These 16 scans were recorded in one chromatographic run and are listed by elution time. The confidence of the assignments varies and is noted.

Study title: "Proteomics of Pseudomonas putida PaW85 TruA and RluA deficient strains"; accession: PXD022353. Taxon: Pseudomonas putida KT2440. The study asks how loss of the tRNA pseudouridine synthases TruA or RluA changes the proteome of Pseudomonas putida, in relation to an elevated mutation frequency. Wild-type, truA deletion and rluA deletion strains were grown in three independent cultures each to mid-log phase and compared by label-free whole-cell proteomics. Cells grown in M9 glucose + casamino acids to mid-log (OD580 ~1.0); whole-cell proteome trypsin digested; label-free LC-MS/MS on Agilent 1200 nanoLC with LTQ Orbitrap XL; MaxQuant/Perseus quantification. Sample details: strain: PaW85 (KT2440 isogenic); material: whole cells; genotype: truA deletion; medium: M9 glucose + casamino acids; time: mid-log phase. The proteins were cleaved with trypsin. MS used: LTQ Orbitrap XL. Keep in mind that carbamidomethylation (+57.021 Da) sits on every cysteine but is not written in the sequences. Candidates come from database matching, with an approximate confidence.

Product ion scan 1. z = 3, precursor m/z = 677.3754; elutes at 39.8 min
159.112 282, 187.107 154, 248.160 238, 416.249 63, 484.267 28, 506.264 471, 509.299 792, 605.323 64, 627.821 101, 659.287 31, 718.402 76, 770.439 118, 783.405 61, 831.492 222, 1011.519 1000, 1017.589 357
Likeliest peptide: unassigned

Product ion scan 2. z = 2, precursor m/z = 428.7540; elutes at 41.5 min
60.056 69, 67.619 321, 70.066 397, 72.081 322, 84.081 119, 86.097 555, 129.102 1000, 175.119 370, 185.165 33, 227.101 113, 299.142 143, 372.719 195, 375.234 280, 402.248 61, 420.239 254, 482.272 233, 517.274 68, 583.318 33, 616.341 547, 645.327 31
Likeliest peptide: no confident match

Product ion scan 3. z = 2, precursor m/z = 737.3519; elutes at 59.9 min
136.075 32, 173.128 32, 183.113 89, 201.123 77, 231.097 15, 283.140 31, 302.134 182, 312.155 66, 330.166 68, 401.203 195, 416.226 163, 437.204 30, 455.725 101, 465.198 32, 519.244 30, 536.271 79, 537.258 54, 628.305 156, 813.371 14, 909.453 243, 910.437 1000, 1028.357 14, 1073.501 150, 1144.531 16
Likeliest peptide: LSEGGWNLTDPER (70%)
Marked peaks: 1144.531 is y10, 201.123 is b2, 330.166 is b3, 1073.501 is b10, 183.113 is b2-H2O, 312.155 is b3-H2O, 173.128 is a2

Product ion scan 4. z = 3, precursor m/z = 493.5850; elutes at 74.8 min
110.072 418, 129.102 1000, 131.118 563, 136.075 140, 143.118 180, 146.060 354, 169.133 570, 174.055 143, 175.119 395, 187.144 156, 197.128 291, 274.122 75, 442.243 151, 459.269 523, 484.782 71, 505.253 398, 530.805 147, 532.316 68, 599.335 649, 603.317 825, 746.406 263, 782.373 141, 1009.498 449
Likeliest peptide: LCPVAGVYDKGGSR (85%)
Marked peaks: 175.119 is y1, 782.373 is y7, 1009.498 is y10, 505.253 is y10(2+), 603.317 is y12(2+), 274.122 is b2, 136.075 is imm Y

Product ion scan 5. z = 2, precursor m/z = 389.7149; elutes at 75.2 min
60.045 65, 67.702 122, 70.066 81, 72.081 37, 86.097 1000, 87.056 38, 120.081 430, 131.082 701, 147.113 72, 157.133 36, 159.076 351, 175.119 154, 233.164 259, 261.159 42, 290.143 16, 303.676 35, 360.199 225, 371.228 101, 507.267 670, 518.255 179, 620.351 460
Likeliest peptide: SALFNAR (75%)
Marked peaks: 175.119 is y1, 360.199 is y3, 507.267 is y4, 620.351 is y5, 159.076 is b2, 60.045 is a1, 131.082 is a2, 233.164 is internal-LF-CO, 261.159 is internal-LF, 86.097 is imm L/I, 87.056 is imm N, 120.081 is imm F

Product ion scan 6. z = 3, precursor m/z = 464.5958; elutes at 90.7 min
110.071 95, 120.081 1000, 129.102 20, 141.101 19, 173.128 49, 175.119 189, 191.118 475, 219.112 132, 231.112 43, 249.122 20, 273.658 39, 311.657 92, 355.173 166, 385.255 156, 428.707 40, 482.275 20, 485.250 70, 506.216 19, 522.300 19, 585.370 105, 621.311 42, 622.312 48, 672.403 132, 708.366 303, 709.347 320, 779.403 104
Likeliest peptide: AGHQVQVSSLPLR (90%)
Marked peaks: 175.119 is y1, 385.255 is y3, 585.370 is y5, 672.403 is y6, 621.311 is b6, 110.071 is imm H

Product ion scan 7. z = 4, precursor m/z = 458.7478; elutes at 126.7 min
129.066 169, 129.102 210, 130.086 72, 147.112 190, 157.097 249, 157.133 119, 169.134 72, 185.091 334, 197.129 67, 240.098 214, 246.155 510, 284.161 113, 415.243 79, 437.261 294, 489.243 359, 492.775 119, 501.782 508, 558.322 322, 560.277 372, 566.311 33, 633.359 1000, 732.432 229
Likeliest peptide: none found

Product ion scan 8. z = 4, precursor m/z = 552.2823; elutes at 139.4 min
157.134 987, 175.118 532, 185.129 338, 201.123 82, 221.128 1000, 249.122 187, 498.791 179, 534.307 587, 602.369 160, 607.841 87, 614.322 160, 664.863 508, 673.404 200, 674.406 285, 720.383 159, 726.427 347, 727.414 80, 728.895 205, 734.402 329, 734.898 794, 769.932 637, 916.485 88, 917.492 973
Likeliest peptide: TFIDDSAQNFATIHVSAGRR (90%)
Marked peaks: 175.118 is y1, 498.791 is y9(2+), 534.307 is y10(2+), 607.841 is y11(2+), 664.863 is y12(2+), 728.895 is y13(2+), 249.122 is b2, 720.383 is y13-NH3(2+), 221.128 is a2

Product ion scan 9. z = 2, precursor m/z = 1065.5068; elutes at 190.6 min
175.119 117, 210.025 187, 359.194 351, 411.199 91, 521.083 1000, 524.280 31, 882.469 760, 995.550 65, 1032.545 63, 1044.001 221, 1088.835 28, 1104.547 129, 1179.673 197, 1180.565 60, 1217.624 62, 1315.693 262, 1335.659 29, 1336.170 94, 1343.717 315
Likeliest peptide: none found

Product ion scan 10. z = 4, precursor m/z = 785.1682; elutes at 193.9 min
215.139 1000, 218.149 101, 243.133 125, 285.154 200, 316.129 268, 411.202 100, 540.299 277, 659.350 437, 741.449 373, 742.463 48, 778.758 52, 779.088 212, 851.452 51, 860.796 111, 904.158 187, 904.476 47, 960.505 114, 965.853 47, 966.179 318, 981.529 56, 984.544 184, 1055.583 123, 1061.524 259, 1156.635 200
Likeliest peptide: EIWEIDPAKHEQGLVVHTAGWPLDVVAK (90%)
Marked peaks: 218.149 is y2, 741.449 is y7, 984.544 is y9, 1055.583 is y10, 1156.635 is y11, 860.796 is y24(3+), 965.853 is y26(3+), 243.133 is b2, 411.202 is b3-H2O, 215.139 is a2, 316.129 is internal-WE

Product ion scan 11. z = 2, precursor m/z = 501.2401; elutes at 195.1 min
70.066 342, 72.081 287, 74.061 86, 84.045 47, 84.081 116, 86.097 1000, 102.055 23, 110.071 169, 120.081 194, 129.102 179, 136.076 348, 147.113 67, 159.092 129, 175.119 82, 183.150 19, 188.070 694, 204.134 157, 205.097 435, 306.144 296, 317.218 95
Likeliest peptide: not identified

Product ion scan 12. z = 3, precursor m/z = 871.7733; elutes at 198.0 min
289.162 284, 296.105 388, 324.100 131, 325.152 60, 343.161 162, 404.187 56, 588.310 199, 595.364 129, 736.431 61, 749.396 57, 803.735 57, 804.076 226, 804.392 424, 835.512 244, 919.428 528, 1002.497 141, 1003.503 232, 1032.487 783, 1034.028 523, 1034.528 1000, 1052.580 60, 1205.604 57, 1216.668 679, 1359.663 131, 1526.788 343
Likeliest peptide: no reliable match

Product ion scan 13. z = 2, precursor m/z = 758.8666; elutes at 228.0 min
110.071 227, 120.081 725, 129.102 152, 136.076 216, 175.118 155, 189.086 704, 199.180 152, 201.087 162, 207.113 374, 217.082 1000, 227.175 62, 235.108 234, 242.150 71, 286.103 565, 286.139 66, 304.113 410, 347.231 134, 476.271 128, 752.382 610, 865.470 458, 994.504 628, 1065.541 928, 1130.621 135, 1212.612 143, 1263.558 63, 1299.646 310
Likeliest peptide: no peptide assigned

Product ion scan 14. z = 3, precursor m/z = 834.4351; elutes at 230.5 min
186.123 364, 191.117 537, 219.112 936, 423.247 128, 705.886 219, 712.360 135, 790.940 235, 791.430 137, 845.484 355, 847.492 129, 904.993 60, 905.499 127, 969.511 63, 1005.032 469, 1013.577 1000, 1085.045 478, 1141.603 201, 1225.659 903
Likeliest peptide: no confident match

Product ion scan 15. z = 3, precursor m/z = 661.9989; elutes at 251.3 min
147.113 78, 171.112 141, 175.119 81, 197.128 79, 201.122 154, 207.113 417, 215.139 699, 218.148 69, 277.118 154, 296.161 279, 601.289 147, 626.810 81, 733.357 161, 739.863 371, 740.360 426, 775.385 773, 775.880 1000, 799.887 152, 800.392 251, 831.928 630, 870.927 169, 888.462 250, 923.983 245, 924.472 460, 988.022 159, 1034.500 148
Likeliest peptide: ELAAFAQFASDLDEATRK at M+1 (85%)
Marked peaks: 147.113 is y1, 1034.500 is y9, 626.810 is y11(2+), 799.887 is y14(2+), 870.927 is y16(2+), 296.161 is b3-H2O, 215.139 is a2, 800.392 is y14(2+) iso1

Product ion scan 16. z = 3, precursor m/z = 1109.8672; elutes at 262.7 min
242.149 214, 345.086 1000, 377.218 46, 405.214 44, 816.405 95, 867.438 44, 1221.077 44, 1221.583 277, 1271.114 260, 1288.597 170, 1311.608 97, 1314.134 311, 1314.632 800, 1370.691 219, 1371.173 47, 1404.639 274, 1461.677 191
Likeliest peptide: unassigned